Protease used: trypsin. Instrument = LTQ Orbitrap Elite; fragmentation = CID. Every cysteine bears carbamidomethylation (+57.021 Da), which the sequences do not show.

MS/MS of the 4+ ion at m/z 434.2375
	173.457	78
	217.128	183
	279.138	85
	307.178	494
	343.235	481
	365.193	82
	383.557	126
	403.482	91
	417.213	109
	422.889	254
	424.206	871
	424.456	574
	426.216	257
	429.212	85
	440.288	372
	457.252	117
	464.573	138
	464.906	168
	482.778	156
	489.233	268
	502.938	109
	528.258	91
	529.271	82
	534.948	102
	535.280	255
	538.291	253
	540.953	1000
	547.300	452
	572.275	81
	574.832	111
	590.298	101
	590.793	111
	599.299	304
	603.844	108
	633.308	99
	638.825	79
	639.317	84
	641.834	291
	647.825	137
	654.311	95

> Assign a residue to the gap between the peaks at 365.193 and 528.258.
The gap equals 163.065 and corresponds to tyrosine (Y), which has a residue mass of 163.063.

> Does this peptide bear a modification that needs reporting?
No, none to report.

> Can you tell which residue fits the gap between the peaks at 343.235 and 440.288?
The interval measures 97.053 and matches proline (P), residue mass 97.053.

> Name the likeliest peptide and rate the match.
LNHYLEDKPSPPPVK
Match probability: 99%

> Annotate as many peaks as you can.
343.235 y3 | 365.193 b3 | 440.288 y4 | 457.252 y12+++ | 464.573 b12+++ | 464.906 b12+++ isotope | 482.778 y9++ | 502.938 y13+++ | 528.258 b4 | 538.291 y10-H2O++ | 540.953 y14+++ | 547.300 y10++ | 590.298 b10-H2O++ | 599.299 b10++ | 603.844 y11++ | 638.825 b11-H2O++ | 639.317 b11-NH3++ | 647.825 b11++

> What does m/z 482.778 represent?
Identity of m/z 482.778: y9++ - the last 9 residues (DKPSPPPVK), charge 2+.

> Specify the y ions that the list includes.
y3, y4, y9, y10, y11, y12, y13 and y14.

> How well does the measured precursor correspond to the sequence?
A theoretical m/z of 434.2360 puts the error at +3.5 ppm.

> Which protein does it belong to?
Exocyst complex component 8 (Exoc8, Q6PGF7), residues 354 to 368.